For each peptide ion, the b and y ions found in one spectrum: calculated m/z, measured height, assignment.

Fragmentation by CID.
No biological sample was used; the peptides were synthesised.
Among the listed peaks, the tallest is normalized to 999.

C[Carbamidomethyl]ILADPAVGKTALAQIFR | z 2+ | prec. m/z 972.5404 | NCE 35
274.122	16	b2+
322.187	20	y2+
387.206	123	b3+
435.271	33	y3+
458.243	41	b4+
513.276	15	b10++
524.319	9	y9++
563.330	65	y4+
573.270	213	b5+
599.318	13	b12++
602.364	44	y11++
634.367	110	y5+
637.883	22	y12++
670.323	27	b6+
686.409	535	y13++
691.379	5	b14++
741.360	41	b7+
743.922	46	y14++
747.451	87	y6+
755.408	10	b15++
779.441	107	y15++
818.488	114	y7+
835.983	218	y16++
840.428	156	b8+
885.485	29	b17++
892.525	35	y17++
897.450	45	b9+
919.536	311	y8+
1025.545	13	b10+
1047.631	89	y9+
1104.652	478	y10+
1126.593	27	b11+
1197.630	29	b12+
1203.721	100	y11+
1274.758	48	y12+
1310.714	30	b13+
1371.811	999	y13+
1381.751	19	b14+
1486.838	117	y14+
1509.809	10	b15+
1557.875	75	y15+
1622.893	7	b16+
1670.959	28	y16+
1769.962	15	b17+

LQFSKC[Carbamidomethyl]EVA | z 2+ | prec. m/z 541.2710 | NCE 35
189.123	23	y2+
242.150	184	b2+
302.676	3	b5++
303.649	5	y5++
318.166	7	y3+
347.165	3	y6++
382.692	16	b6++
389.218	74	b3+
420.700	32	y7++
447.213	111	b7++
476.250	42	b4+
478.197	45	y4+
484.729	58	y8++
496.747	999	b8++
604.345	62	b5+
606.292	28	y5+
693.324	78	y6+
764.376	14	b6+
840.392	452	y7+
893.419	138	b7+
968.451	2	y8+
992.487	16	b8+

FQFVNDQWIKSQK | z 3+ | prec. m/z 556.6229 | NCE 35
275.171	2	y2+
276.134	105	b2+
302.195	1	y5++
362.203	8	y3+
395.235	5	y6++
423.203	23	b3+
459.264	10	y7++
490.298	13	y4+
516.777	10	y8++
522.271	11	b4+
573.799	34	y9++
603.382	6	y5+
623.333	112	y10++
636.314	1	b5+
696.867	999	y11++
697.349	999	b11++
751.341	8	b6+
760.896	37	y12++
761.378	37	b12++
789.462	5	y6+
879.400	3	b7+
917.520	6	y7+
1032.547	2	y8+
1065.479	1	b8+
1146.590	2	y9+
1178.563	1	b9+
1306.658	1	b10+

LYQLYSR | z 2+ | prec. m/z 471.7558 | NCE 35
175.119	30	y1+
262.151	87	y2+
269.653	1	y4++
277.155	332	b2+
333.682	110	y5++
405.213	261	b3+
415.214	54	y6++
425.214	294	y3+
518.297	127	b4+
538.298	399	y4+
666.357	999	y5+
681.361	56	b5+
768.393	20	b6+
829.420	56	y6+